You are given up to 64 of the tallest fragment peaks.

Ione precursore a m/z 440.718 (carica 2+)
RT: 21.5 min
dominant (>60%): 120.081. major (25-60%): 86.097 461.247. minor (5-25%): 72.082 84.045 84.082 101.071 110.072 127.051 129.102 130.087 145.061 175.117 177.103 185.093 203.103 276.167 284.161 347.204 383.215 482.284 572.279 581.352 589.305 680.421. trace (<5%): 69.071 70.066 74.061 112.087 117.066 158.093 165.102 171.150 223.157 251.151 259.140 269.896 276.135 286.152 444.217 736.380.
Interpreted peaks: y1 at 175.117 | y2 at 276.167 | y3 at 347.204 | y4 at 461.247 | y5 at 589.305 | y6 at 736.380 | b2 at 145.061 | y1-NH3 at 158.093 | y2-NH3 at 259.140 | y4-NH3 at 444.217 | y5-NH3 at 572.279 | y5-H2O 2+ at 286.152 | b2-H2O at 127.051 | a2 at 117.066 | internal-FQ at 276.135 | T immonium at 74.061 | Q-NH3 immonium at 84.045 | Q immonium at 101.071 | R-NH3 immonium at 112.087 | F immonium at 120.081
Suggested sequence: SGFQNATR
Confidence in the match: 99%
Chemical formula: C36H57N13O13 | Matched intensity: 56% | Cleavages seen: 6 of 7

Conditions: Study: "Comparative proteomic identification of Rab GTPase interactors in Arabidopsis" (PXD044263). The sample material stems from Arabidopsis thaliana. Sample details: strain: Col-0; material: roots; treatment: naphthyl acetic acid; dose: 5 µM; time: 3 days after treatment (17 days growth); medium: 0.3x Murashige and Skoog, 1% sucrose, liquid; extract: anti-GFP co-immunoprecipitation of crosslinked microsomes. Enzymatic digestion was performed using trypsin. MS instrument: Q Exactive.